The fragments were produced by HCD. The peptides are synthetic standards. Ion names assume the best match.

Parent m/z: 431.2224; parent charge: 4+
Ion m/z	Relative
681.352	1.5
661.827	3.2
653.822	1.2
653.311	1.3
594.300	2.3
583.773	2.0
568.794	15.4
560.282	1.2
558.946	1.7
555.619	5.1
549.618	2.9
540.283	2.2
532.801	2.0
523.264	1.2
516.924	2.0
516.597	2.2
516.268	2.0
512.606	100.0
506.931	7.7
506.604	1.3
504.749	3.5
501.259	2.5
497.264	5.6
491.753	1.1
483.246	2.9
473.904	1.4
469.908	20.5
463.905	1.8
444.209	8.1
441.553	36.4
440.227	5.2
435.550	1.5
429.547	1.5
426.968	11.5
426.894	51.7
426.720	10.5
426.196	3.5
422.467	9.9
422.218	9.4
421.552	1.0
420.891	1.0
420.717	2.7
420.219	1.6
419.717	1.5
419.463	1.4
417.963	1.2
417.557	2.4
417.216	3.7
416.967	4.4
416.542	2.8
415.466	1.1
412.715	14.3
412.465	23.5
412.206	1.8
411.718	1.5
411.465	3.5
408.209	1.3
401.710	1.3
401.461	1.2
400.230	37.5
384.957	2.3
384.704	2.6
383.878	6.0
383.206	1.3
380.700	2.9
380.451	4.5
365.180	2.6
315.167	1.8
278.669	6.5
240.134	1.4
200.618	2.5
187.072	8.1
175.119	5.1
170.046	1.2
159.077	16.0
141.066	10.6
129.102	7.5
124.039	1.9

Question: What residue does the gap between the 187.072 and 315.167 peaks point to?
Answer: The peaks are 128.095 apart, matching lysine (K) with residue mass 128.095.

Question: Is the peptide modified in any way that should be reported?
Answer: No reportable modification.

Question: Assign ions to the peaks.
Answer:
175.119  y1 +R
400.230  y3 +PQ
200.618  y3^2
497.264  y8^2
383.878  y9^3 +R
426.894  y10^3 +E
469.908  y11^3 +E
512.606  y12^3 +K
384.704  y12^4
555.619  y13^3 +E
416.967  y13^4
187.072  b2 +GE
315.167  b3 +K
444.209  b4 +E
365.180  b6^2 +ER
491.753  b8^2 +PR
540.283  b9^2 +P
661.827  b11^2 +QD
441.553  b11^3
473.904  b12^3 +P
383.206  y3-NH3
440.227  y7-NH3^2
426.196  b4-H2O
483.246  b8-NH3^2
653.311  b11-NH3^2
159.077  a2
426.720  prec-H2O^4
426.968  prec-NH3^4
594.300  int(PRPQD)
384.957  y12^4 iso1
417.216  y13^4 iso1

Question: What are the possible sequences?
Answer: GEKEERPRPQDPQR (confident, 99%)